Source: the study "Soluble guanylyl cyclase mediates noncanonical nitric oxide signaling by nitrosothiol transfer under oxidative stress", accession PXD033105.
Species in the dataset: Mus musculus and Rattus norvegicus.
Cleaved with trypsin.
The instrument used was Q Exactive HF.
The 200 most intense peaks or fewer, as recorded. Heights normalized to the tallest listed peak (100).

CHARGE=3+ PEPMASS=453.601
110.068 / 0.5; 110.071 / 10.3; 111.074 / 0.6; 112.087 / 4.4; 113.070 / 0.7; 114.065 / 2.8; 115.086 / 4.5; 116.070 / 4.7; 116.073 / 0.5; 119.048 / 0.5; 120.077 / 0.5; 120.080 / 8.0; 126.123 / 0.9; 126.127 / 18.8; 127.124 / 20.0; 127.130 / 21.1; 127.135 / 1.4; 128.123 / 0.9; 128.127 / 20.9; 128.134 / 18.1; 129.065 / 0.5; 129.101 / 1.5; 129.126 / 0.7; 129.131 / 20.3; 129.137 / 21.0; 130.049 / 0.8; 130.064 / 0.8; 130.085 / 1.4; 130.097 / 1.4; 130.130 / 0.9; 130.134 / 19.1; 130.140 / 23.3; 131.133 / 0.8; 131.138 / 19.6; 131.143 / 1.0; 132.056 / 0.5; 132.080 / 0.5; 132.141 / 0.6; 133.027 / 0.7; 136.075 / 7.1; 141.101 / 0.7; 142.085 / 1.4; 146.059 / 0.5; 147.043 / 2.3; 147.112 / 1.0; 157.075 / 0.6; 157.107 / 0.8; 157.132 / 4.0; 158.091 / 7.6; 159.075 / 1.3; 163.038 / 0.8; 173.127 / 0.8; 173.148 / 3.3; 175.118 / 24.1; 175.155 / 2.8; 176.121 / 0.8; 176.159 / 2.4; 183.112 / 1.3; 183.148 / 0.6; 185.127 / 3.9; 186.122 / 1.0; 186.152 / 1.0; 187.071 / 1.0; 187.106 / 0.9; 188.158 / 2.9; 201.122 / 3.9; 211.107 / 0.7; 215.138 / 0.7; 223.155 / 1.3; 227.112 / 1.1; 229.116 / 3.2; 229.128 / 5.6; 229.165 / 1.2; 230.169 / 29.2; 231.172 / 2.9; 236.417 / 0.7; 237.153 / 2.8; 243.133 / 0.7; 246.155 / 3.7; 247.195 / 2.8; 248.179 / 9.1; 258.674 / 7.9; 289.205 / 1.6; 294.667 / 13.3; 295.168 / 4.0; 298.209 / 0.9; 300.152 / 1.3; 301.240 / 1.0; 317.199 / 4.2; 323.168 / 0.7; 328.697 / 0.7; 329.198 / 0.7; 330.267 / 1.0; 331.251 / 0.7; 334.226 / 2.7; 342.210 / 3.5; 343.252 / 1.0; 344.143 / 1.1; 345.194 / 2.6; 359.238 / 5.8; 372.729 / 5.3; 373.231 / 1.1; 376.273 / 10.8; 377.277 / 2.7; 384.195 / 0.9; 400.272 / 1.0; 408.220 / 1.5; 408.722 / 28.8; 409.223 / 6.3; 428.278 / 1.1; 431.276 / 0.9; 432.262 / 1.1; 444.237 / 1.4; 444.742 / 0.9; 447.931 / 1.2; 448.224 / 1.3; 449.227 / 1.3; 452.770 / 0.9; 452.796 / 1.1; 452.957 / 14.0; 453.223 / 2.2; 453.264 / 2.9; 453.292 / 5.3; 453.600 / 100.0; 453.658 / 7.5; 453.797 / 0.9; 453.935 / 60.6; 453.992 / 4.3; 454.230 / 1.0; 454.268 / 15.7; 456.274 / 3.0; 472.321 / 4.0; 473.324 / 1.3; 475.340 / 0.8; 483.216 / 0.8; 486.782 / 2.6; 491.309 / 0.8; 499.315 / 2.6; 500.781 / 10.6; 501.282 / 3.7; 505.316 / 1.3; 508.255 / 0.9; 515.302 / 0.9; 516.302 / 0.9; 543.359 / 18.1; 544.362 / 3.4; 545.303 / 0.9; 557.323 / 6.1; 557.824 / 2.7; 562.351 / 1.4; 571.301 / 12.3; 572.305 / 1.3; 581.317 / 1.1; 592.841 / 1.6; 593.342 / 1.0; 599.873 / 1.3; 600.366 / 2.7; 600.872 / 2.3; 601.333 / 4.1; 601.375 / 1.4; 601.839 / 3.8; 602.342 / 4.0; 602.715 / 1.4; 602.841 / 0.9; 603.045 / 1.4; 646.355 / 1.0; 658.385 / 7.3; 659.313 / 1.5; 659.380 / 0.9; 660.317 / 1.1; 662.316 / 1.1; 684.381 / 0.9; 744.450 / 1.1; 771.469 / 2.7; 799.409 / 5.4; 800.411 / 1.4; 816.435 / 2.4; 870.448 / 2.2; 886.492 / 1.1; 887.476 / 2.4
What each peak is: 175.12 [y1 +R] | 246.16 [y2 +A] | 359.24 [y3 +L] | 472.32 [y4 +L] | 543.36 [y5 +A] | 658.39 [y6 +D] | 771.47 [y7 +I] | 886.49 [y8 +D] | 317.20 [b1 +[TMT6plex]-S] | 237.15 [b2²⁺ +R] | 294.67 [b3²⁺ +D] | 816.44 [b5 +ID] | 408.72 [b5²⁺] | 887.48 [b6 +A] | 444.24 [b6²⁺] | 500.78 [b7²⁺ +L] | 557.32 [b8²⁺ +L] | 592.84 [b9²⁺ +A] | 157.11 [y1-H2O] | 158.09 [y1-NH3] | 229.13 [y2-NH3] | 342.21 [y3-NH3] | 456.27 [b2-NH3] | 571.30 [b3-NH3] | 684.38 [b4-NH3] | 799.41 [b5-NH3] | 870.45 [b6-NH3] | 289.21 [a1] | 453.60 [prec³⁺] | 157.13 [int AL-CO] | 159.08 [int DA-CO] | 185.13 [int AL] | 187.07 [int DA] | 201.12 [int DI-CO] | 229.12 [int DI] | 298.21 [int ALL] | 300.15 [int IDA] | 344.14 [int DID] | 112.09 [Imm-R-NH3] | 230.17 [intact tag] | 126.12 [tag reporter] | 126.13 [tag reporter] | 127.12 [tag reporter] | 127.13 [tag reporter] | 127.14 [tag reporter] | 128.12 [tag reporter] | 128.13 [tag reporter] | 128.13 [tag reporter] | 129.13 [tag reporter] | 129.13 [tag reporter] | 129.14 [tag reporter] | 130.13 [tag reporter] | 130.13 [tag reporter] | 130.14 [tag reporter] | 131.13 [tag reporter] | 131.14 [tag reporter] | 131.14 [tag reporter] | 176.12 [y1+i] | 231.17 [intact tag+i] | 295.17 [b3²⁺+i] | 409.22 [b5²⁺+i] | 444.74 [b6²⁺+i] | 453.94 [prec³⁺+i] | 454.27 [prec³⁺+2i] | 473.32 [y4+i] | 501.28 [b7²⁺+i] | 544.36 [y5+i] | 557.82 [b8²⁺+i] | 572.31 [b3-NH3+i] | 593.34 [b9²⁺+i] | 800.41 [b5-NH3+i]
What it could be: {"[TMT6plex]-SRDIDALLAR": "99%"}
Elemental formula: C55[13C]4H104N17[15N]O18
Share of listed intensity explained: 74%
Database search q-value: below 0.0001